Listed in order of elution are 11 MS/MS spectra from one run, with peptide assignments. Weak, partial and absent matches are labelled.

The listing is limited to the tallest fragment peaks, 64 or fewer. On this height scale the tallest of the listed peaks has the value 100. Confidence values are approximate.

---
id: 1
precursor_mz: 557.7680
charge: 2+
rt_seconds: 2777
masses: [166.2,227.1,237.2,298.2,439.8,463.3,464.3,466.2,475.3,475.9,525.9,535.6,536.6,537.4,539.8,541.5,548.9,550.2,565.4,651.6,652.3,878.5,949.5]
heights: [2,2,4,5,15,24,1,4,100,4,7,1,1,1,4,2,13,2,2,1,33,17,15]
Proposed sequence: [+229.1629]-M[+15.9949]STSPEAF, almost certain
Molecular formula: C45[13C]4H76N9[15N]O17S | Precursor mass error: -0.1 ppm | Cleavages seen: 4 of 7 | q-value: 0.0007 | Protein match: DNA-dependent protein kinase catalytic subunit (PRKDC, P78527) | Termini: one end was not made by the enzyme | Residues the ladder does not order: M1-T3, P5-E6
Peak labels: 166.2 y1 | 237.2 y2 | 463.3 y4 | 550.2 y5 | 565.4 b3 | 652.3 b4 | 878.5 b6 | 949.5 b7 | 537.4 a3 | 548.9 precursor-H2O^2

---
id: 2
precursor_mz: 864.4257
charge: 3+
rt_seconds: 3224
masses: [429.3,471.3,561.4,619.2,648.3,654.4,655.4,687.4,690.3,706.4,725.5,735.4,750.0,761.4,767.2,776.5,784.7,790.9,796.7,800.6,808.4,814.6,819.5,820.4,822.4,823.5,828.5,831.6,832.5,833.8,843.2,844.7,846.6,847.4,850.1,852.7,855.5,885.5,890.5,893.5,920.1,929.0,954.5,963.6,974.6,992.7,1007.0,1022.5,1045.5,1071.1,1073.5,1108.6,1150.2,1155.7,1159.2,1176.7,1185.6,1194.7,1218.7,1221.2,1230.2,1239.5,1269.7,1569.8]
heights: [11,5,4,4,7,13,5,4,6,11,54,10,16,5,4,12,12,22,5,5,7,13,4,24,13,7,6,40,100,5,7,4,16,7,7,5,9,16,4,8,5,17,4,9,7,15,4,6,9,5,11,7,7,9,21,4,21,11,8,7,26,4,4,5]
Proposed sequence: [+229.1629]-AQPGAAPGIYQQSAEASSSQGTAAN, highly likely
Molecular formula: C105[13C]4H172N31[15N]O41 | Precursor mass error: +3.5 ppm | Cleavages seen: 17 of 24 | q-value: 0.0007 | Protein match: RNA-binding protein 10 (RBM10, P98175) | Termini: one end was not made by the enzyme | Residues the ladder does not order: A1-Q2, P3-A5, P7-I9, Q20-G21
Peak labels: 561.4 y6 | 648.3 y7 | 735.4 y8 | 822.4 y9 | 893.5 y10 | 1022.5 y11 | 429.3 b2 | 654.4 b5 | 725.5 b6 | 992.7 b9 | 1155.7 b10 | 706.4 b12^2 | 750.0 b13^2 | 1569.8 b14 | 850.1 b15^2 | 885.5 b16^2 | 929.0 b17^2 | 1108.6 b21^2 | 1159.2 b22^2 | 1194.7 b23^2 | 1230.2 b24^2 | 974.6 b9-H2O | 776.5 b14-H2O^2 | 920.1 b17-H2O^2 | 963.6 b18-H2O^2 | 1007.0 b19-H2O^2 | 1071.1 b20-H2O^2 | 1150.2 b22-H2O^2 | 1185.6 b23-H2O^2 | 1221.2 b24-H2O^2 | 655.4 b5 iso1 | 823.5 y9 iso1

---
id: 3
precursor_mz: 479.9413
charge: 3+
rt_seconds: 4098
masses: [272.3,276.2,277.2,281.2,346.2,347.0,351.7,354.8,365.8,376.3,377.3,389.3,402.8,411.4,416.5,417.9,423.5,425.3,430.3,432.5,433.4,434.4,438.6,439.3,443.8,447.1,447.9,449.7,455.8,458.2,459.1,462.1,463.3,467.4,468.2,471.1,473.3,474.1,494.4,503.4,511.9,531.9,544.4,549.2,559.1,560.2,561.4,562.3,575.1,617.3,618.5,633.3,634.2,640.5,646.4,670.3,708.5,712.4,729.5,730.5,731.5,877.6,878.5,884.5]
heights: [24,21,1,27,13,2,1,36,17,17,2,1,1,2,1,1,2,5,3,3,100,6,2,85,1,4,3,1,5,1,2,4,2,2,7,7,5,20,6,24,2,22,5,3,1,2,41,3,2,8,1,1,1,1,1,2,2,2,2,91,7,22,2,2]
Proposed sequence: [+229.1629]-N[+0.9840]GTGGLFQGK[+229.1629], almost certain
Molecular formula: C58[13C]8H106N14[15N]2O19 | Precursor mass error: -0.6 ppm | Cleavages seen: 6 of 9 | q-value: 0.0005 | Protein match: Targeting protein for Xklp2 (TPX2, Q9ULW0) | Residues the ladder does not order: N1-T3
Peak labels: 376.3 y1 | 433.4 y2 | 561.4 y3 | 708.5 y4 | 354.8 y4^2 | 503.4 b3 | 617.3 b5 | 730.5 b6 | 365.8 b6^2 | 877.6 b7 | 439.3 b7^2 | 531.9 b9^2 | 544.4 y3-NH3 | 430.3 b7-H2O^2 | 494.4 b8-H2O^2 | 474.1 precursor-H2O^3 | 377.3 y1 iso1 | 434.4 y2 iso1 | 562.3 y3 iso1 | 618.5 b5 iso1 | 731.5 b6 iso1 | 878.5 b7 iso1

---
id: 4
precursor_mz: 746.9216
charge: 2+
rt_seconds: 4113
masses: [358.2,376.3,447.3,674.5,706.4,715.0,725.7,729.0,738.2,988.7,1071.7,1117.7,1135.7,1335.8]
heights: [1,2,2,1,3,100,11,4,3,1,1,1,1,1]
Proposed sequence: [+229.1629]-QM[+15.9949]WQNLAK[+229.1629], highly likely
Molecular formula: C61[13C]8H111N15[15N]2O17S | Precursor mass error: +0.9 ppm | Cleavages seen: 4 of 7 | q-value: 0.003 | Protein match: Marginal zone B- and B1-cell-specific protein (MZB1, Q8WU39) | Termini: one end was not made by the enzyme | Residues the ladder does not order: W3-L6
Peak labels: 376.3 y1 | 447.3 y2 | 988.7 y6 | 1135.7 y7 | 738.2 precursor-H2O^2

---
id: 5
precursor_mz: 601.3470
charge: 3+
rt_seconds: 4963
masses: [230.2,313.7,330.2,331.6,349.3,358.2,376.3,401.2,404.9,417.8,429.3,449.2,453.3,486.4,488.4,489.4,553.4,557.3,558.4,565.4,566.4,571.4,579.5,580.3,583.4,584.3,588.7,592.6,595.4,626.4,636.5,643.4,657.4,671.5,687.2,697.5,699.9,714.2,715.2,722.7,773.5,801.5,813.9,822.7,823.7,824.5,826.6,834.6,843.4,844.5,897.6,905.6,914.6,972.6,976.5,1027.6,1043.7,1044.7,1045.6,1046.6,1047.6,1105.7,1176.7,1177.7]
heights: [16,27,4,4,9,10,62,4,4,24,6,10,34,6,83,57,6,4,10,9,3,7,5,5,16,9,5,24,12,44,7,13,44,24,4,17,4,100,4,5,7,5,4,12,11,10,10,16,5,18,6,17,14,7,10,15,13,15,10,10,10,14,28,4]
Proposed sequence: [+229.1629]-EAQLYAAQ[+0.9840]AHLK[+229.1629], almost certain
Molecular formula: C76[13C]8H134N18[15N]2O23 | Precursor mass error: +2.9 ppm | Cleavages seen: 11 of 11 | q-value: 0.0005 | Protein match: Nuclear autoantigenic sperm protein (NASP, P49321) | Residues the ladder does not order: none
Peak labels: 376.3 y1 | 626.4 y3 | 313.7 y3^2 | 697.5 y4 | 349.3 y4^2 | 826.6 y5 | 897.6 y6 | 449.2 y6^2 | 687.2 y10^2 | 722.7 y11^2 | 558.4 b3 | 671.5 b4 | 834.6 b5 | 417.8 b5^2 | 905.6 b6 | 453.3 b6^2 | 976.5 b7 | 1105.7 b8 | 553.4 b8^2 | 1176.7 b9 | 657.4 b10^2 | 714.2 b11^2 | 358.2 y1-H2O | 595.4 precursor-H2O^3 | 1177.7 b9 iso1

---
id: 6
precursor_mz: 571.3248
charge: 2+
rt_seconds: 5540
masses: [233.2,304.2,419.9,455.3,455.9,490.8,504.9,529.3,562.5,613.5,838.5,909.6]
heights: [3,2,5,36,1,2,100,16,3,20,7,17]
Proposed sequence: [+229.1629]-GVNLPGAAVD, highly likely
Molecular formula: C47[13C]4H85N12[15N]O16 | Precursor mass error: +0.8 ppm | Cleavages seen: 3 of 9 | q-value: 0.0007 | Protein match: Pyruvate kinase PKM (PKM, P14618) | Termini: one end was not made by the enzyme | Residues the ladder does not order: G1-L4, P5-A7, V9-D10
Peak labels: 233.2 y2 | 304.2 y3 | 529.3 y6 | 613.5 b4 | 909.6 b8 | 562.5 precursor-H2O^2

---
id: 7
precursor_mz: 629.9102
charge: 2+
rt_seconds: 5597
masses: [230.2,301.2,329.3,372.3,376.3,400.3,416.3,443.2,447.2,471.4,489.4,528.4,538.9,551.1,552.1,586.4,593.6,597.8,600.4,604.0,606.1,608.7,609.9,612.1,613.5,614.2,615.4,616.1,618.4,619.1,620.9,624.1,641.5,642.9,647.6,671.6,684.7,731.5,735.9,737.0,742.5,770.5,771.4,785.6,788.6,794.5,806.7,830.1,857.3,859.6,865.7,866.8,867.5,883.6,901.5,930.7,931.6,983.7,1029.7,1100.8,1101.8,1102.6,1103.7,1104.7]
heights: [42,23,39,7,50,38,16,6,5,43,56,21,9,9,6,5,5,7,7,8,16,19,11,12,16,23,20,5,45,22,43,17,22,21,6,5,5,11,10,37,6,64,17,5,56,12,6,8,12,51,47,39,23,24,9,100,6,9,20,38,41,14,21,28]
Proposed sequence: [+229.1629]-VAAGLQ[+0.9840]IK[+229.1629], almost certain
Molecular formula: C52[13C]8H105N11[15N]2O15 | Precursor mass error: -0.3 ppm | Cleavages seen: 7 of 7 | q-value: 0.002 | Protein match: Importin subunit beta-1 (KPNB1, Q14974) | Residues the ladder does not order: none
Peak labels: 376.3 y1 | 489.4 y2 | 618.4 y3 | 731.5 y4 | 788.6 y5 | 859.6 y6 | 930.7 y7 | 329.3 b1 | 400.3 b2 | 471.4 b3 | 528.4 b4 | 641.5 b5 | 770.5 b6 | 883.6 b7 | 600.4 y3-H2O | 301.2 a1 | 372.3 a2 | 443.2 a3 | 613.5 a5 | 742.5 a6 | 620.9 precursor-H2O^2 | 771.4 b6 iso1 | 931.6 y7 iso1

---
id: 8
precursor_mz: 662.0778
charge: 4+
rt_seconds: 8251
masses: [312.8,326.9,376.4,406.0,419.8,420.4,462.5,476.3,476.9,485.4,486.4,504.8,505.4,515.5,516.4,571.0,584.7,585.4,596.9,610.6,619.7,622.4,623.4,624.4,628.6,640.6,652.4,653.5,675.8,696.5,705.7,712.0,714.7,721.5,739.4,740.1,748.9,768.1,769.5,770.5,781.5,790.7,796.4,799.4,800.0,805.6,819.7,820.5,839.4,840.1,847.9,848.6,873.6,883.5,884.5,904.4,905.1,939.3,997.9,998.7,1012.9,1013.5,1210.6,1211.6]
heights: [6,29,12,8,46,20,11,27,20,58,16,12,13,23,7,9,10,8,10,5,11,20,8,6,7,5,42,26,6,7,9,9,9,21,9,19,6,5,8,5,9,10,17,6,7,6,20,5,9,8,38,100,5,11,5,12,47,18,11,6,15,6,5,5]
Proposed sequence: [+229.1629]-DVAHWLGC[+57.0215]SATSTFNFHPNVR, almost certain
Molecular formula: C115[13C]4H174N33[15N]O33S | Precursor mass error: +0.5 ppm | Cleavages seen: 12 of 20 | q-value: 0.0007 | Protein match: U5 small nuclear ribonucleoprotein 200 kDa helicase (SNRNP200, O75643) | Residues the ladder does not order: D1-A3, A10-T11, S12-F14, P18-R21
Peak labels: 485.4 y4 | 622.4 y5 | 769.5 y6 | 883.5 y7 | 739.4 y13^2 | 819.7 y14^2 | 847.9 y15^2 | 904.4 y16^2 | 997.9 y17^2 | 515.5 b3 | 652.4 b4 | 326.9 b4^2 | 419.8 b5^2 | 476.3 b6^2 | 504.8 b7^2 | 628.6 b9^2 | 714.7 b11^2 | 939.3 b15^2 | 1012.9 b16^2 | 1013.5 y8-NH3 | 748.9 b12-H2O^2 | 799.4 b13-H2O^2 | 486.4 y4 iso1 | 516.4 b3 iso1 | 623.4 y5 iso1 | 884.5 y7 iso1

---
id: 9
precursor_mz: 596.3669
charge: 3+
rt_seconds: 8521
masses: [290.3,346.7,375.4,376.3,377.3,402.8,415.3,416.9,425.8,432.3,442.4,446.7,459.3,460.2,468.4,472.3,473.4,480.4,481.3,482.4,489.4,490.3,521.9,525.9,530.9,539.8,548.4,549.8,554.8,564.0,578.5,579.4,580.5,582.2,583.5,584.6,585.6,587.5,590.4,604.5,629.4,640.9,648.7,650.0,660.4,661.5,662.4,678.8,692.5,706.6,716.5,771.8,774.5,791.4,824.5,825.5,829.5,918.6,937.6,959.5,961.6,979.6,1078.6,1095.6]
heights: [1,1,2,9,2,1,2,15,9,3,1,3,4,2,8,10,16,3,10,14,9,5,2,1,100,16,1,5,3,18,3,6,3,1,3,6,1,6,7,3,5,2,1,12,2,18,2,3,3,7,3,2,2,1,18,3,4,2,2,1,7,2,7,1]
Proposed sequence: [+229.1629]-VLHIGTIYGDLK[+229.1629], almost certain
Molecular formula: C78[13C]8H141N17[15N]2O21 | Precursor mass error: +1.7 ppm | Cleavages seen: 8 of 11 | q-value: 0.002 | Protein match: Alanine--tRNA ligase, cytoplasmic (AARS1, P49588) | Termini: one end was not made by the enzyme | Residues the ladder does not order: V1-H3, G5-T6
Peak labels: 376.3 y1 | 489.4 y2 | 604.5 y3 | 661.5 y4 | 824.5 y5 | 937.6 y6 | 579.4 b3 | 692.5 b4 | 425.8 b6^2 | 482.4 b7^2 | 564.0 b8^2 | 650.0 b10^2 | 706.6 b11^2 | 472.3 y2-NH3 | 587.5 y3-NH3 | 1078.6 y8-NH3 | 416.9 b6-H2O^2 | 473.4 b7-H2O^2 | 481.3 y11-H2O^3 or y11-NH3^3 | 377.3 y1 iso1 | 580.5 b3 iso1 | 662.4 y4 iso1 | 825.5 y5 iso1

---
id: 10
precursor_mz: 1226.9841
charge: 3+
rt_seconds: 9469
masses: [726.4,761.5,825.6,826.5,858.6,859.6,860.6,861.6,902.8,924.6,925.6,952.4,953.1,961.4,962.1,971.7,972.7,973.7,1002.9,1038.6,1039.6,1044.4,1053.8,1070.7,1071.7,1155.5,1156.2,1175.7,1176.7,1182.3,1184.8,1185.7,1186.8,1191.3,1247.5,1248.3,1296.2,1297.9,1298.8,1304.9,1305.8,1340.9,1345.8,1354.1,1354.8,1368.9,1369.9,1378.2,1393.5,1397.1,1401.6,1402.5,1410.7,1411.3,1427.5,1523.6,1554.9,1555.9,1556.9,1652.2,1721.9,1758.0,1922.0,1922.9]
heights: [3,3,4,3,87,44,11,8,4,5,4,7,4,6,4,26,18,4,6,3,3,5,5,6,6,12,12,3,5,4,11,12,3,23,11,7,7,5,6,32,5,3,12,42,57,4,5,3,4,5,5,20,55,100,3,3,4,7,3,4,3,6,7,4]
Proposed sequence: [+229.1629]-SYFVVVN[+0.9840]HSQSQDTVTTGEALNVIPGAQEK[+229.1629] with an M+1 precursor, about even; else [+229.1629]-SYFVVVNHSQSQ[+0.9840]DTVTTGEALNVIPGAQEK[+229.1629] with an M+1 precursor, less likely; else [+229.1629]-SYFVVVNHSQ[+0.9840]SQDTVTTGEALNVIPGAQEK[+229.1629] with an M+1 precursor, less likely
Protein match: Protein NPAT (NPAT, Q14207)
Peak labels for the first candidate: 761.5 y5 | 858.6 y6 | 971.7 y7 | 1070.7 y8 | 1184.8 y9 | 1297.9 y10 | 1368.9 y11 | 1554.9 y13 | 1427.5 y25^2 | 726.4 b4 | 825.6 b5 | 924.6 b6 | 1039.6 b7 | 1176.7 b8 | 1721.9 b13 | 1922.0 b15 | 1155.5 b19^2 | 1191.3 b20^2 | 1247.5 b21^2 | 1304.9 b22^2 | 1354.1 b23^2 | 1410.7 b24^2 | 1652.2 b29^2 | 859.6 y6 iso1 | 925.6 b6 iso1 | 972.7 y7 iso1 | 1922.9 b15 iso1

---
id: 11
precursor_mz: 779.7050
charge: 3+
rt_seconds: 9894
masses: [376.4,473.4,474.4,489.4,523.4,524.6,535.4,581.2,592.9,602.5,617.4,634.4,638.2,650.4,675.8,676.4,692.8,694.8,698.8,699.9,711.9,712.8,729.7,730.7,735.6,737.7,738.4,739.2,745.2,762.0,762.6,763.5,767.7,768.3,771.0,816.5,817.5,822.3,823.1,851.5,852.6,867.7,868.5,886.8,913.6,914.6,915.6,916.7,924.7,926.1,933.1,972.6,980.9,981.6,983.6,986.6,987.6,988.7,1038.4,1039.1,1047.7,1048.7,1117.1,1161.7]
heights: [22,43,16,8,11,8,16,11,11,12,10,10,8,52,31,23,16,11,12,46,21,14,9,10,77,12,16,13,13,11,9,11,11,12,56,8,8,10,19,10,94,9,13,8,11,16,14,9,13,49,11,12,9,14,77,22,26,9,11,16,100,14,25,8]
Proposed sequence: NEQDFYAAVDDFRNEFK[+229.1629], almost certain
Molecular formula: C102[13C]4H150N25[15N]O34 | Precursor mass error: +0.8 ppm | Cleavages seen: 12 of 16 | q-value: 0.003 | Protein match: Protein ECT2 (ECT2, Q9H8V3) | Residues the ladder does not order: N1-E2, F12-E15
Peak labels: 376.4 y1 | 523.4 y2 | 535.4 y6^2 | 592.9 y7^2 | 650.4 y8^2 | 699.9 y9^2 | 735.6 y10^2 | 771.0 y11^2 | 852.6 y12^2 | 926.1 y13^2 | 983.6 y14^2 | 1047.7 y15^2 | 1038.4 b9 | 981.6 b16^2 | 972.6 b16-H2O^2 | 634.4 b5 or y3-H2O

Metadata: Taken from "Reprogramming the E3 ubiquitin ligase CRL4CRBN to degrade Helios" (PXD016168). The sample analysed here came from Homo sapiens. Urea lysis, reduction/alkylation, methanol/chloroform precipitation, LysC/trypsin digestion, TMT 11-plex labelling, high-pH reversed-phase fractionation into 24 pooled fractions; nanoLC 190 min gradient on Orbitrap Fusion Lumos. Conditions of this sample: run type: fraction series; strain: Jurkat; material: cells; health: T-cell acute lymphoblastic leukemia cell line; time: 4 hours; tmt channels: vehicle (DMSO) x3, ALV1 1 µM, ALV2 1 µM; fraction: 15. Enzyme used for proteolysis: trypsin. Spectra from Orbitrap Fusion Lumos, fragmentation method CID. Fragments were measured at unit resolution, so match them within 0.5 m/z.